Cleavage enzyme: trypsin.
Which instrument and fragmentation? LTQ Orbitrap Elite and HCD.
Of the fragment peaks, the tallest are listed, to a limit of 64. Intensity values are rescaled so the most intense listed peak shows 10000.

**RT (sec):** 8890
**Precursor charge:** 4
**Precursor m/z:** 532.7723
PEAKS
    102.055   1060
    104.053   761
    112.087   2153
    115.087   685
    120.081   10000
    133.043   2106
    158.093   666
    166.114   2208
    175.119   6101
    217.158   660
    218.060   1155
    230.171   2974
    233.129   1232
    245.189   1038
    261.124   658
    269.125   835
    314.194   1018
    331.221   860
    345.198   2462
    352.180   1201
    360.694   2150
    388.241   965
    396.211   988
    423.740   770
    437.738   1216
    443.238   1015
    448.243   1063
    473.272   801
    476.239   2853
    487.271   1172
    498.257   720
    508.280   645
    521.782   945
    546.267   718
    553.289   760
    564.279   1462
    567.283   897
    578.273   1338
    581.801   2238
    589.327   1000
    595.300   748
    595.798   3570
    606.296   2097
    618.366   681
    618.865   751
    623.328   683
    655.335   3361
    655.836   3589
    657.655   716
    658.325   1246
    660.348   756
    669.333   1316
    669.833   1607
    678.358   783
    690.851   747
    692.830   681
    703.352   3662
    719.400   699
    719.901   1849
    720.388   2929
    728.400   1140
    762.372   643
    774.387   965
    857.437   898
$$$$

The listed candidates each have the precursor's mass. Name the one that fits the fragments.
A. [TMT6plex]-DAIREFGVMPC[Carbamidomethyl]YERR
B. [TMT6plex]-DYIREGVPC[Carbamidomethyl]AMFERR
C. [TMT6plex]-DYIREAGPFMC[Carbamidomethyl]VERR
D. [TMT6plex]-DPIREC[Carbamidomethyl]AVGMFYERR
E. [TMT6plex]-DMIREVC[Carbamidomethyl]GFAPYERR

E
Series b and y, matched ions: 6 for A, 5 for B, 5 for C, 6 for D and 18 for E.

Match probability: 99%
Matched peaks: 102.06 immonium E, 104.05 immonium M, 112.09 immonium R-NH3, 120.08 immonium F, 133.04 immonium C(cam), 158.09 y1-NH3, 166.11 y2 2+, 175.12 y1, 218.06 internal C[Carbamidomethyl]G, 230.17 intact tag, 233.13 internal PY-CO, 261.12 internal PY, 314.19 y2-NH3, 331.22 y2, 345.20 b1, 352.18 y5-NH3 2+, 360.69 y5 2+, 396.21 y6 2+, 437.74 b5 2+, 443.24 y3-NH3, 448.24 a2, 476.24 b2, 487.27 b6 2+, 498.26 y8 2+, 546.27 internal PYER, 567.28 b7 2+, 578.27 y9 2+, 589.33 b3, 595.30 y14 3+, 595.80 b8 2+, 606.30 y4-NH3, 623.33 y4, 669.33 b9 2+, 669.83 b9 2+ isotope, 703.35 y5-NH3, 720.39 y5, 728.40 b4-NH3, 774.39 y6-NH3, 857.44 b5-NH3